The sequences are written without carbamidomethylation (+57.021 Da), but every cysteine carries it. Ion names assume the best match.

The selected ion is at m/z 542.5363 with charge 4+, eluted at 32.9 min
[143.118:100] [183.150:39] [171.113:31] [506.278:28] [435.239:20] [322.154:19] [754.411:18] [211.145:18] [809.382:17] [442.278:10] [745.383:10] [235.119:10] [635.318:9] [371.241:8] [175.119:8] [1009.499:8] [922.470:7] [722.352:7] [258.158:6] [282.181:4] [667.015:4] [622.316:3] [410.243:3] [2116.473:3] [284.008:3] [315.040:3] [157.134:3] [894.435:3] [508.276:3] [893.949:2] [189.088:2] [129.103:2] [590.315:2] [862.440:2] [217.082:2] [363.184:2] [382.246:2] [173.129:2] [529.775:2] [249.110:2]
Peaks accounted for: 175.119 [y1 +R] | 322.154 [y2 +M[Oxidation]] | 435.239 [y3 +L] | 506.278 [y4 +A] | 635.318 [y5 +E] | 722.352 [y6 +S] | 809.382 [y7 +S] | 922.470 [y8 +L] | 1009.499 [y9 +S] | 622.316 [y11^2 +PH] | 893.949 [y16^2] | 171.113 [b2 +AV] | 258.158 [y2-CH4SO] | 371.241 [y3-CH4SO] | 442.278 [y4-CH4SO] | 745.383 [y7-CH4SO] | 143.118 [a2] | 183.150 [int. PI-CO] | 189.088 [int. SE-CO] | 211.145 [int. PI] | 217.082 [int. SE] | 235.119 [int. PH] | 282.181 [int. PIA] | 410.243 [int. PIAQ]
Top candidate: AVPIAQKSEPHSLSSEALM[Oxidation]R
Estimated probability: 99%
Chemical formula: C92H155N27O31S; Monoisotopic mass: 2166.1103 Da; Precursor error: +2.7 ppm; Matched intensity: 87%; Bonds covered: 12 of 19; From protein: Diablo IAP-binding mitochondrial protein (DIABLO, Q9NR28); Position in protein: 56-75; Protein's organism: Homo sapiens; Measured neutral mass: 2166.116 Da

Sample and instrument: The sample was prepared from Homo sapiens. Fragmented by HCD.